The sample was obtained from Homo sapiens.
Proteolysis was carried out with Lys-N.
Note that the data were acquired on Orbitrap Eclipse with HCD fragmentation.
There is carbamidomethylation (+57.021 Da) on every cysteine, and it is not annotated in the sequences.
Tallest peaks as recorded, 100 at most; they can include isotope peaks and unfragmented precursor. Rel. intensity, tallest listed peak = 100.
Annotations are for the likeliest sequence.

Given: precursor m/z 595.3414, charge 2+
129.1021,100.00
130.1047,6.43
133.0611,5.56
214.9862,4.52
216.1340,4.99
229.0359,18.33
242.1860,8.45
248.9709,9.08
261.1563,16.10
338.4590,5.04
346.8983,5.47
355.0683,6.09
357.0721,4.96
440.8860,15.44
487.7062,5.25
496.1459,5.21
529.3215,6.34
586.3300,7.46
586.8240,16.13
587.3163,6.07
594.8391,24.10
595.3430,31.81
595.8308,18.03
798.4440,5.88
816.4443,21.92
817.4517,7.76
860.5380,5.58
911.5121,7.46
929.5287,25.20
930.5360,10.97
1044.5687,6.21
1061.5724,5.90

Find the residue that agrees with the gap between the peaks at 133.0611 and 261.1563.
The gap is 128.0952, which matches lysine (K), residue mass 128.0950.

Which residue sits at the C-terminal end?
N, that is, asparagine.

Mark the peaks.
mz,ion
133.0611,y1
216.1340,b2
261.1563,y2
529.3215,b9++
586.3300,parent-H2O++
586.8240,parent-NH3++
595.3430,parent++
798.4440,b7-H2O
816.4443,b7
817.4517,b7 M+1
911.5121,b8-H2O
929.5287,b8
930.5360,b8 M+1
1044.5687,y9-NH3
1061.5724,y9

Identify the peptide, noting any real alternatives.
KSKIETEIKN (0.99)

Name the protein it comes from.
Calcyclin-binding protein (CACYBP, Q9HB71), residues 33 to 42.

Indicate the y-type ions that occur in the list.
y1, y2 and y9.

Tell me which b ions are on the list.
b2, b7, b8 and b9.